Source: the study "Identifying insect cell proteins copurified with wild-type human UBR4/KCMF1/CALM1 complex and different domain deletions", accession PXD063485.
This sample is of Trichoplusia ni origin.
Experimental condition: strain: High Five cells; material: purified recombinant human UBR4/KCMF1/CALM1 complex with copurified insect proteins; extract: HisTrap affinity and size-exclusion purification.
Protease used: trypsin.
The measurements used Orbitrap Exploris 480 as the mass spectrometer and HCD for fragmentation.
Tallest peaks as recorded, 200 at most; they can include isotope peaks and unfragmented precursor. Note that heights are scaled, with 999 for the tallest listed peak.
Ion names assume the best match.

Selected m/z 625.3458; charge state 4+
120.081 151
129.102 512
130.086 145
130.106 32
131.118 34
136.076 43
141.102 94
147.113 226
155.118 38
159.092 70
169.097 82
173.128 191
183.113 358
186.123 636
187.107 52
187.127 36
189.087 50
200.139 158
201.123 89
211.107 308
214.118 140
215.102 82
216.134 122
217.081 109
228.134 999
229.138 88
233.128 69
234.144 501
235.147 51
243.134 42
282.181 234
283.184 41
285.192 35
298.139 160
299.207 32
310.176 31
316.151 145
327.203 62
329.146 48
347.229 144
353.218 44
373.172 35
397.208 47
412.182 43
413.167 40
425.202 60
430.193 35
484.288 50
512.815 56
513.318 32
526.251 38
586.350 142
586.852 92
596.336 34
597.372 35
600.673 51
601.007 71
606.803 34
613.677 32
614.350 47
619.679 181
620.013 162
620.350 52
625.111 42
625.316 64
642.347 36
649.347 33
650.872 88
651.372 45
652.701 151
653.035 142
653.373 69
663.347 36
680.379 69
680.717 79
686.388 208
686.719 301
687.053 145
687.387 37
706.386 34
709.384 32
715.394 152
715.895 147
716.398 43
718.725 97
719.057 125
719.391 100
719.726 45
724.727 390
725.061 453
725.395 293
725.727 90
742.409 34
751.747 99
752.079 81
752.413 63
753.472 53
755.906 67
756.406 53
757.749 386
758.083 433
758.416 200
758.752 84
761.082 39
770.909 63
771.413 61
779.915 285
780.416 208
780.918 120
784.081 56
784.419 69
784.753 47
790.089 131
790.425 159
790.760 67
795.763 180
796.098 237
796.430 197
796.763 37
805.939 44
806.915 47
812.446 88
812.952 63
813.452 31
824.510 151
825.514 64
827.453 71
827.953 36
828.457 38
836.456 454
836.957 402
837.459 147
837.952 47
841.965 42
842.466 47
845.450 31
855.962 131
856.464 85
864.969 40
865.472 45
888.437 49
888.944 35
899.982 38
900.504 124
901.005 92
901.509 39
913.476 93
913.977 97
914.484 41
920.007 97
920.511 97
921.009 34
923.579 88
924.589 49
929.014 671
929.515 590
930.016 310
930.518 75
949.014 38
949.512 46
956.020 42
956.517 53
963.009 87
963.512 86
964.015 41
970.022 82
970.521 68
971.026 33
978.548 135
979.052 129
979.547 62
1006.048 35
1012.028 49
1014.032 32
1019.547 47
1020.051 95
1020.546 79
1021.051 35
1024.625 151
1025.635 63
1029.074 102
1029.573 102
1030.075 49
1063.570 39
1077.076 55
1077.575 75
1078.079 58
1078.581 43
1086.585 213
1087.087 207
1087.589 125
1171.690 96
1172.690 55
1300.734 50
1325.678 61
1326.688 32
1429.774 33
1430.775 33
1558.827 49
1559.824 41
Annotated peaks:
  228.134 b2
  929.014 y16 2+
  186.123 internal GK
  929.515 y16 2+ isotope
  129.102 y1-H2O
  234.144 y2
  836.456 y14 2+
  725.061 y19 3+ isotope
  758.083 y20 3+ isotope
  836.957 y14 2+ isotope
  724.727 y19 3+
  757.749 y20 3+
  183.113 internal TV-H2O
  930.016 y16 2+ 2nd isotope
  211.107 b2-NH3
  686.719 y18 3+ isotope
  725.395 y19 3+ 2nd isotope
  779.915 y13 2+
  796.098 y21 3+ isotope
  147.113 y1
  1086.585 y19 2+
  686.388 y18 3+
  780.416 y13 2+ isotope
  1087.087 y19 2+ isotope
  758.416 y20 3+ 2nd isotope
  796.430 y21 3+ 2nd isotope
  173.128 internal TV-CO
  619.679 y16 3+
  795.763 y21 3+
  620.013 y16 3+ isotope
  298.139 internal VDT-H2O
  200.139 a2
  715.394 y12 2+
  824.510 y7
  1024.625 y9
  120.081 Imm-F
  652.701 y17 3+
  837.459 y14 2+ 2nd isotope
  715.895 y12 2+ isotope
  130.086 y1-NH3
  316.151 internal VDT
  687.053 y18 3+ 2nd isotope
  347.229 y3
  586.350 y10 2+
  653.035 y17 3+ isotope
  214.118 internal NV
  978.548 y17 2+
  979.052 y17 2+ isotope
  1087.589 y19 2+ 2nd isotope
  900.504 y15 2+
  216.134 y2-H2O
  780.918 y13 2+ 2nd isotope
  217.081 internal DT
  1029.074 y18 2+
  1029.573 y18 2+ isotope
  920.511 y16-H2O 2+ isotope
  920.007 y16-H2O 2+
  1171.690 y10
  901.005 y15 2+ isotope
  586.852 y10 2+ isotope
  725.727 y19 3+ 3rd isotope
  201.123 internal TV
  229.138 b2 isotope
  650.872 y11 2+
  923.579 y8
  758.752 y20 3+ 3rd isotope
  215.102 internal VD
  930.518 y16 2+ 3rd isotope
  601.007 y15 3+ isotope
  653.373 y17 3+ 2nd isotope
  825.514 y7 isotope
  1025.635 y9 isotope
  770.909 y13-H2O 2+
  327.203 b3
  979.547 y17 2+ 2nd isotope
  771.413 y13-H2O 2+ isotope
  425.202 b4-NH3
  512.815 y9 2+
  1172.690 y10 isotope
  753.472 y6
  187.107 internal VD-CO
  620.350 y16 3+ 2nd isotope
  600.673 y15 3+
  235.147 y2 isotope
  484.288 y4
  189.087 internal DT-CO
  1300.734 y11
  1030.075 y18 2+ 2nd isotope
  1558.827 y13
  924.589 y8 isotope
  329.146 internal NVD
  614.350 a6
  651.372 y11 2+ isotope
  716.398 y12 2+ 2nd isotope
  243.134 internal LE
  1559.824 y13 isotope
  901.509 y15 2+ 2nd isotope
  526.251 b5-NH3
  796.763 y21 3+ 3rd isotope
  687.387 y18 3+ 3rd isotope
  642.347 b6
  187.127 internal GK isotope
  285.192 internal VGK
  597.372 y5
  430.193 internal NVDT
  373.172 internal DTVG
  921.009 y16-H2O 2+ 2nd isotope
  706.386 y12-H2O 2+
  1430.775 y12 isotope
  1429.774 y12
  299.207 a3
  130.106 y1-H2O isotope
  513.318 y9 2+ isotope
  310.176 b3-NH3
Possible identities: {"LNVDTVGKLEEEFTVARLHISK": "99%"}
Chemical formula: C111H184N30O35
Theoretical neutral mass: 2497.3540 Da
Precursor error: +0.0 ppm
Bond coverage: 21 of 21
Organism: Trichoplusia ni
Order not shown by the fragments: none